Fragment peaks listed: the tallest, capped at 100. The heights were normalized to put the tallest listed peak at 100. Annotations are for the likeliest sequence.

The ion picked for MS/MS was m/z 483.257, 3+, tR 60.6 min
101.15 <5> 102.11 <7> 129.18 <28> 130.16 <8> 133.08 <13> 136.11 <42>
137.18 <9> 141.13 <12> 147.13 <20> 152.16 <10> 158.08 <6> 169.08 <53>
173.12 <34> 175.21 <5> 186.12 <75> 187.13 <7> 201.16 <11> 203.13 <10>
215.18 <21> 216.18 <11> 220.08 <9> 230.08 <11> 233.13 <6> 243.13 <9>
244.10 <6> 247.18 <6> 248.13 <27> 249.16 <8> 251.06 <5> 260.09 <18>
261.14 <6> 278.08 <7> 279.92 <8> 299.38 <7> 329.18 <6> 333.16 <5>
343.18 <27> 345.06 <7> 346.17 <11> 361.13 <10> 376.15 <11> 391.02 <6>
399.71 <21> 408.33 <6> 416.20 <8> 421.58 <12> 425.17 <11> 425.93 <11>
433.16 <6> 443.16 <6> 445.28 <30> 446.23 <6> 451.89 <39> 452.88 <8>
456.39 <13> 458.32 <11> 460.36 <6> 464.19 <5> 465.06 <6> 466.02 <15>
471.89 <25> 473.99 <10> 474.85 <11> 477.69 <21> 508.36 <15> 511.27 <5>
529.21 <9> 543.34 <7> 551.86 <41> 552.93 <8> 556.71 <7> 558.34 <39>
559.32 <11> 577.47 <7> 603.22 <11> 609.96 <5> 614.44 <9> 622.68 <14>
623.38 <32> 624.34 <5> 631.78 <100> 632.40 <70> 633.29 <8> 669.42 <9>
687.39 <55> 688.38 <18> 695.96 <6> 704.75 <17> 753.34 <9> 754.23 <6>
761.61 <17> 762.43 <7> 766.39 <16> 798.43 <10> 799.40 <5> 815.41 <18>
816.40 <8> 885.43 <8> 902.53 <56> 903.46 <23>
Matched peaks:
147.13 → y1 +K
260.09 → y2 +L
445.28 → y3 +K(+57.02)
558.34 → y4 +L
687.39 → y5 +E
815.41 → y6 +Q
408.33 → y6++
902.53 → y7 +S
451.89 → y7++
508.36 → y8++ +I
551.86 → y9++ +S
631.78 → y10++ +C(+57.02)
695.96 → y11++ +Q
186.12 → b2 +GQ
346.17 → b3 +C(+57.02)
433.16 → b4 +S
243.13 → y2-NH3
669.42 → y5-H2O
885.43 → y7-NH3
529.21 → b5-NH3
158.08 → a2
446.23 → y3 13C
559.32 → y4 13C
688.38 → y5 13C
816.40 → y6 13C
903.46 → y7 13C
Peptide call: GQC(+57.02)SISQELK(+57.02)LK
Probability: 90%
Chemical formula: C60H106N18O21S
Measured neutral mass: 1446.749 Da

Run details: Cleavage enzyme: trypsin. Peptides were fragmented with HCD. Fragment tolerance: 0.5 m/z.